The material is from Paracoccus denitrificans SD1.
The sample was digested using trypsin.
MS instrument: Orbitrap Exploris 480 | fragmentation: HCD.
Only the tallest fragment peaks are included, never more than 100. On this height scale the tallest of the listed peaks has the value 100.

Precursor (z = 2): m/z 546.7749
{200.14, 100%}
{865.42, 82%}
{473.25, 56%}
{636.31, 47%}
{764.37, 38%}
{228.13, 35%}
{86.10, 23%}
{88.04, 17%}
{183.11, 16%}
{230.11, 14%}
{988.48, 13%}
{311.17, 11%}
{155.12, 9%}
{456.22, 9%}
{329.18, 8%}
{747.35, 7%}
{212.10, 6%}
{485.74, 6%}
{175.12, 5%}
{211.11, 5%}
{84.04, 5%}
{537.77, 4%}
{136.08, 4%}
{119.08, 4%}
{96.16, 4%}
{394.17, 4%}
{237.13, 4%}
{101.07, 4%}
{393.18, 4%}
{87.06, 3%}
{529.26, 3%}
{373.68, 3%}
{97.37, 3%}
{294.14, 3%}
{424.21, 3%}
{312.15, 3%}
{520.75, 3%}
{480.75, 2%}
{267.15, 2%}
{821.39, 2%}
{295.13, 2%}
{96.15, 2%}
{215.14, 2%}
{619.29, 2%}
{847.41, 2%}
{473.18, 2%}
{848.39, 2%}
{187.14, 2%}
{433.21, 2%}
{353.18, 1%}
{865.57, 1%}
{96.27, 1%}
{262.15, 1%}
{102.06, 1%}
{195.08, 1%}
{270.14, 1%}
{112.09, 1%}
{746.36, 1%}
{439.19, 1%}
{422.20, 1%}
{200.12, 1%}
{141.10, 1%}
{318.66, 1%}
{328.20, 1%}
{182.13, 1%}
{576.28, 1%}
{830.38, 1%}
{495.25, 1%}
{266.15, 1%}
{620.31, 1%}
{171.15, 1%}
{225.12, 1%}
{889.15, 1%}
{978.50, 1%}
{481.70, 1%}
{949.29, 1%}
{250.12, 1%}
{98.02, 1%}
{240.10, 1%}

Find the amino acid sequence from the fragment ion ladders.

Given a precursor m/z of 546.7749 and a charge of 2+, the neutral mass equals 1091.535 Da.

The y ladder begins at 19.018 (water plus a proton) and is read from the C-terminus:
y1 175.12: +156.10 = R
y2 262.15: +87.03 = S
y4 473.25: +211.10 = maybe N + P; order not shown
y5 636.31: +163.06 = Y
y6 764.37: +128.06 = Q
y7 865.42: +101.05 = T
y8 978.50: +113.08 = L/I
From the final y ion to the whole peptide (MH+): 114.04 = N

b ladder, starting at 1.007 for a proton, read from the N-terminus:
b2 228.13: +227.12 = maybe A + R, or L/I + N, or Q + V; order not shown
b3 329.18: +101.05 = T
b5 620.31: +291.13 = maybe Q + Y; order not shown

Reading, N- to C-terminus: NLTQY[gap 211.10]SR (unresolved stretches are given as masses). Read L as L or I.

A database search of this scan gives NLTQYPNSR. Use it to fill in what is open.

The gap of 211.10 is PN, calculated 211.096.
The peptide's calculated mass is 1091.536 Da.

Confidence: secure
Marked peaks: 175.12 (y1), 262.15 (y2), 473.25 (y4), 237.13 (y4²⁺), 636.31 (y5), 318.66 (y5²⁺), 764.37 (y6), 865.42 (y7), 433.21 (y7²⁺), 978.50 (y8), 228.13 (b2), 329.18 (b3), 620.31 (b5), 456.22 (y4-NH3), 619.29 (y5-NH3), 746.36 (y6-H2O), 747.35 (y6-NH3), 373.68 (y6-H2O²⁺), 847.41 (y7-H2O), 848.39 (y7-NH3), 424.21 (y7-H2O²⁺), 480.75 (y8-H2O²⁺), 211.11 (b2-NH3), 311.17 (b3-H2O), 312.15 (b3-NH3), 87.06 (a1), 200.14 (a2), 537.77 (prec-H2O²⁺), 187.14 (int LT-CO), 212.10 (int PN), 215.14 (int LT), 230.11 (int TQ), 393.18 (int TQY), 84.04 (immonium Q-NH3), 86.10 (immonium L/I), 101.07 (immonium Q), 112.09 (immonium R-NH3), 136.08 (immonium Y)